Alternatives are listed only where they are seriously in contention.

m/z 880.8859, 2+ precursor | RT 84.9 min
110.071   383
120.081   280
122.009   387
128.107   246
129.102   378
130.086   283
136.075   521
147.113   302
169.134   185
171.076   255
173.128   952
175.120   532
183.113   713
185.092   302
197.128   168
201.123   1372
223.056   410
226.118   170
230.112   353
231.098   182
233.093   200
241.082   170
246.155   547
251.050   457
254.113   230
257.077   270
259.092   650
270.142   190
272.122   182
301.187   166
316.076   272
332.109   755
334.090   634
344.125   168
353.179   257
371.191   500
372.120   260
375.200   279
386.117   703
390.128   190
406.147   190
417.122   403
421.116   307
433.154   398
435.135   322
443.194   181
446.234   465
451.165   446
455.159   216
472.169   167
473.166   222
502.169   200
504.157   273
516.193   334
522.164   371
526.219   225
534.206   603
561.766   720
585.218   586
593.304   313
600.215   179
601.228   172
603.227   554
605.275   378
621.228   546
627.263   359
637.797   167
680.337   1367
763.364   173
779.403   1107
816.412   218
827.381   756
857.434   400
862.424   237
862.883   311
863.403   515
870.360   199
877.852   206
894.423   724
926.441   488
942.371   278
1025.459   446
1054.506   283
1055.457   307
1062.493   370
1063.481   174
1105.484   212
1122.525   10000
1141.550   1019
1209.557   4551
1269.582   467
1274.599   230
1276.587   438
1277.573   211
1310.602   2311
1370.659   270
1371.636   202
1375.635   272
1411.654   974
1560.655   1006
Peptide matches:
* VTC[Methylthio]TTSPMDVSFAEAR | 99%
Formula: C72H117N19O26S3
Precursor mass error: -0.4 ppm
Explained intensity: 61%
Neutral mass: 1759.757 Da
Order not shown by the fragments: V1-T2
Fragment annotation: 120.081 -> immonium F, 173.128 -> a2, 175.120 -> y1, 183.113 -> b2-H2O, 185.092 -> SP internal, 201.123 -> b2, 223.056 -> TC[Methylthio]-CO internal, 246.155 -> y2, 251.050 -> TC[Methylthio] internal, 254.113 -> AEA-H2O internal, 272.122 -> AEA internal, 332.109 -> b3-H2O, 344.125 -> PMD internal, 375.200 -> y3, 433.154 -> b4-H2O, 443.194 -> PMDV internal, 446.234 -> y4, 451.165 -> b4, 534.206 -> b5-H2O, 561.766 -> y10^2, 593.304 -> y5, 605.275 -> y11^2, 621.228 -> b6-H2O, 680.337 -> y6, 779.403 -> y7, 894.423 -> y8, 1025.459 -> y9, 1105.484 -> y10-NH3, 1122.525 -> y10, 1209.557 -> y11, 1310.602 -> y12, 1411.654 -> y13, 1560.655 -> y14

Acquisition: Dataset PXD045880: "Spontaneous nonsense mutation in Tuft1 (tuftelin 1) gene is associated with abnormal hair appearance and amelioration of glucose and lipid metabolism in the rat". Sampled organism(s): Rattus norvegicus. The digesting enzyme was trypsin. Instrument: Orbitrap Exploris 480, HCD.